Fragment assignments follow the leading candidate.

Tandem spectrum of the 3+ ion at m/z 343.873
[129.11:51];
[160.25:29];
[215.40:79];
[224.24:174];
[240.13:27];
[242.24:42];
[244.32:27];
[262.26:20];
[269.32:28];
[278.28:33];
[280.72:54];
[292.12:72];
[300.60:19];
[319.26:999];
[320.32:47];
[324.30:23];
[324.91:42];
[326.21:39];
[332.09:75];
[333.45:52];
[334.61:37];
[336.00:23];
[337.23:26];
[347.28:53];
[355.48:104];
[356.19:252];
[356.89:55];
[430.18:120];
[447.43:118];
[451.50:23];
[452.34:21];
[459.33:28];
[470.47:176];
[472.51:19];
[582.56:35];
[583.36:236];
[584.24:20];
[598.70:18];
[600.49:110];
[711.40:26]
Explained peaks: 224.24 -> y4++ or b2-H2O+, 242.24 -> b2+, 244.32 -> y2-H2O+, 262.26 -> y2+, 280.72 -> y5++, 319.26 -> y3+, 355.48 -> b3+, 356.19 -> b6++, 447.43 -> y4+, 451.50 -> y8++, 470.47 -> b4+, 583.36 -> b5+, 584.24 -> b5+ isotope
Sequence: KLLDLQGSR (99%)
Calculated mass: 1028.5978 Da; Bond coverage: 7 of 8; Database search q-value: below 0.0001; Neutral mass: 1028.597 Da

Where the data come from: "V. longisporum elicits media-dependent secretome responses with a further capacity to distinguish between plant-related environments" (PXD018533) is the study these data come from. Organism: Verticillium longisporum. Sample conditions: strain: Vl43; material: culture supernatant (exoproteome); medium: simulated xylem medium; time: 4 days in test medium after 4 days pre-culture. Digestion: trypsin. Mass spectrometer LTQ Orbitrap Velos, fragmentation CID. Expect fragment mass errors of up to 0.5 m/z.